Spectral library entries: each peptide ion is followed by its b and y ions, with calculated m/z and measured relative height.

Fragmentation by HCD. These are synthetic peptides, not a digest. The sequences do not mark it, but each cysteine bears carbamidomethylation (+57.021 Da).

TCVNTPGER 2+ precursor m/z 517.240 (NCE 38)
[175.1190,365] [y1]
[262.0856,533] [b2]
[458.2358,486] [y4]
[559.2834,228] [y5]
[673.3264,836] [y6]
[772.3948,999] [y7]
[932.4254,72] [y8]

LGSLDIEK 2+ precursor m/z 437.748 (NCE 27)
[147.1128,39] [y1]
[171.1128,206] [b2]
[258.1448,62] [b3]
[276.1554,70] [y2]
[352.6949,11] [y6^2+]
[389.2395,65] [y3]
[486.2558,34] [b5]
[504.2664,121] [y4]
[617.3505,82] [y5]
[704.3825,427] [y6]
[761.4039,999] [y7]

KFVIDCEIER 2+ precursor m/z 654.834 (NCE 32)
[175.1190,186] [y1]
[276.1707,169] [b2]
[304.1616,38] [y2]
[375.2391,189] [b3]
[417.2456,72] [y3]
[467.7186,13] [y7^2+]
[488.3231,83] [b4]
[546.2882,37] [y4]
[603.3501,67] [b5]
[706.3188,409] [y5]
[763.3807,9] [b6]
[821.3458,555] [y6]
[892.4233,22] [b7]
[934.4299,778] [y7]
[1005.5074,14] [b8]
[1033.4983,999] [y8]
[1134.5499,22] [b9]
[1180.5667,681] [y9]

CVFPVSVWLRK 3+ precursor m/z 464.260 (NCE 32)
[147.1128,74] [y1]
[208.6526,8] [y3^2+]
[260.1064,469] [b2]
[301.6923,124] [y4^2+]
[303.2139,73] [y2]
[351.2265,70] [y5^2+]
[394.7425,95] [y6^2+]
[407.1747,383] [b3]
[416.2980,294] [y3]
[444.2767,89] [y7^2+]
[492.8031,957] [y8^2+]
[504.2275,136] [b4]
[566.3373,497] [y9^2+]
[602.3773,986] [y4]
[603.2960,40] [b5]
[615.8715,17] [y10^2+]
[622.8340,7] [b10^2+]
[690.3279,50] [b6]
[701.4457,291] [y5]
[788.4777,999] [y6]
[887.5461,366] [y7]
[984.5989,153] [y8]

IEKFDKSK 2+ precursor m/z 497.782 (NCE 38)
[147.1128,999] [y1]
[234.1448,279] [y2]
[243.1339,145] [b2]
[362.2398,208] [y3]
[477.2667,223] [y4]
[624.3351,572] [y5]
[752.4301,435] [y6]
[881.4727,371] [y7]

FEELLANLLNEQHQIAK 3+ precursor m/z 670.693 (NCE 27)
[147.1128,79] [y1]
[218.1499,158] [y2]
[277.1183,999] [b2]
[298.6794,4] [y5^2+]
[331.2340,69] [y3]
[362.7086,4] [y6^2+]
[406.1609,489] [b3]
[459.2926,74] [y4]
[484.2514,53] [y8^2+]
[519.2449,174] [b4]
[540.7935,78] [y9^2+]
[596.3515,78] [y5]
[597.3355,93] [y10^2+]
[632.3290,47] [b5]
[654.3569,271] [y11^2+]
[689.8755,695] [y12^2+]
[703.3661,21] [b6]
[724.4100,60] [y6]
[746.4175,628] [y13^2+]
[802.9596,361] [y14^2+]
[817.4091,21] [b7]
[840.4230,3] [b14^2+]
[853.4526,57] [y7]
[867.4809,778] [y15^2+]
[930.4931,13] [b8]
[932.0021,162] [y16^2+]
[967.4955,182] [y8]
[1080.5796,124] [y9]
[1193.6637,32] [y10]
[1307.7067,43] [y11]
[1378.7438,28] [y12]
[1491.8278,6] [y13]

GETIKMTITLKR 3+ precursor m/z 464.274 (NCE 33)
[175.1190,340] [y1]
[187.0713,358] [b2]
[208.6526,48] [y3^2+]
[259.1765,227] [y4^2+]
[288.1190,136] [b3]
[303.2139,220] [y2]
[315.7185,37] [y5^2+]
[366.2423,33] [y6^2+]
[401.2031,35] [b4]
[416.2980,359] [y3]
[431.7626,67] [y7^2+]
[495.8101,481] [y8^2+]
[517.3456,999] [y4]
[529.2980,42] [b5]
[552.3521,74] [y9^2+]
[602.8759,166] [y10^2+]
[630.4297,165] [y5]
[660.3385,82] [b6]
[731.4774,315] [y6]
[761.3862,215] [b7]
[862.5179,334] [y7]
[874.4703,36] [b8]
[990.6129,132] [y8]

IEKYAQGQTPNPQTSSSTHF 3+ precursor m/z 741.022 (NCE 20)
[243.1339,69] [b2]
[303.1452,32] [y2]
[367.1976,11] [b6^2+]
[371.2289,41] [b3]
[404.1928,15] [y3]
[459.7376,52] [b8^2+]
[491.2249,33] [y4]
[496.2276,999] [y9^2+]
[510.2614,193] [b9^2+]
[534.2922,31] [b4]
[558.7878,21] [b10^2+]
[578.2569,91] [y5]
[601.7755,935] [y11^2+]
[605.3293,71] [b5]
[615.8093,264] [b11^2+]
[652.2993,421] [y12^2+]
[664.3357,33] [b12^2+]
[665.2889,157] [y6]
[728.3650,133] [b13^2+]
[733.3879,202] [b6]
[744.8393,176] [y14^2+]
[766.3366,295] [y7]
[778.8888,90] [b14^2+]
[790.4094,30] [b7]
[808.8686,79] [y15^2+]
[822.4048,16] [b15^2+]
[844.3871,41] [y16^2+]
[865.9208,12] [b16^2+]
[894.3952,44] [y8]
[918.4680,178] [b8]
[925.9188,59] [y17^2+]
[959.9607,9] [b18^2+]
[989.9663,62] [y18^2+]
[991.4479,499] [y9]
[1019.5156,367] [b9]
[1028.4901,16] [b19^2+]
[1054.4875,28] [y19^2+]
[1105.4908,40] [y10]
[1202.5437,249] [y11]
[1230.6113,269] [b11]
[1303.5913,46] [y12]

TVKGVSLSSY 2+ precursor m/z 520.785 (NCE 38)
[182.0812,999] [y1]
[201.1234,128] [b2]
[269.1132,500] [y2]
[286.6738,11] [b6^2+]
[329.2183,60] [b3]
[356.1452,31] [y3]
[386.2398,94] [b4]
[485.3082,286] [b5]
[556.2613,6] [y5]
[572.3402,269] [b6]
[685.4243,70] [b7]
[772.4564,31] [b8]
[840.4462,88] [y8]
[859.4883,15] [b9]